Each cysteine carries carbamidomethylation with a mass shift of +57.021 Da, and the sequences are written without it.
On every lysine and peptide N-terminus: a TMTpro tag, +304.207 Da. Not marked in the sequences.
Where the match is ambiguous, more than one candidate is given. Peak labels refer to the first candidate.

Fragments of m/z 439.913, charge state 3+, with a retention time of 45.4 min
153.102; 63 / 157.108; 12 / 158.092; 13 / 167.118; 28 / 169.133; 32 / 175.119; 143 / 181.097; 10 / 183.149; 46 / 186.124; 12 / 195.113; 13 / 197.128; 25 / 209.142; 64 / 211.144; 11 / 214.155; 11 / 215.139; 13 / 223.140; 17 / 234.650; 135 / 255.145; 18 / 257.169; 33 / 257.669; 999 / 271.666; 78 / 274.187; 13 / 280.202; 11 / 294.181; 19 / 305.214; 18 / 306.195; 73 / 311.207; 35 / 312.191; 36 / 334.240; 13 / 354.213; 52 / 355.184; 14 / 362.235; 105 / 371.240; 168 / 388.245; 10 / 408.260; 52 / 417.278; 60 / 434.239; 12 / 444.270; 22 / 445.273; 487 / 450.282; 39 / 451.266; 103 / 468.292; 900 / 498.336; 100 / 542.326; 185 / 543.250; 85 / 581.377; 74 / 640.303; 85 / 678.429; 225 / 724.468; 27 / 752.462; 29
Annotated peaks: 157.108 (y1-H2O), 158.092 (y1-NH3), 167.118 (int PP-CO), 169.133 (int PV-CO), 175.119 (y1), 183.149 (int PL-CO), 186.124 (y3(2+)), 195.113 (int PP), 197.128 (int PV), 211.144 (int PL), 234.650 (y4(2+)), 274.187 (y2), 294.181 (int PPV), 305.214 (intact tag), 334.240 (a1), 354.213 (y3-NH3), 362.235 (b1), 371.240 (y3), 388.245 (y7(2+)), 434.239 (p-NH3(3+)), 445.273 (b2-H3PO4), 450.282 (y4-H2O), 451.266 (y4-NH3), 468.292 (y4), 542.326 (b3-H3PO4), 543.250 (b2), 581.377 (y5), 640.303 (b3), 678.429 (y6), 752.462 (b5-H3PO4)
First choice: GT[Phospho]PPLPPVR
Estimated probability: 99%
Chemical formula: C51[13C]7H98N13[15N]2O17P
Monoisotopic mass: 1316.7178 Da
Intensity explained: 64%
Backbone bonds with an ion: 8 of 8
Protein match: Kinesin-like protein KIF26B (KIF26B, Q2KJY2)
Position in protein: 1594-1602
Protein's organism: Homo sapiens

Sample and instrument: The sample analysed here came from Homo sapiens. Digestion protease: trypsin. The spectra come from Orbitrap Ascend, and fragmentation was by HCD.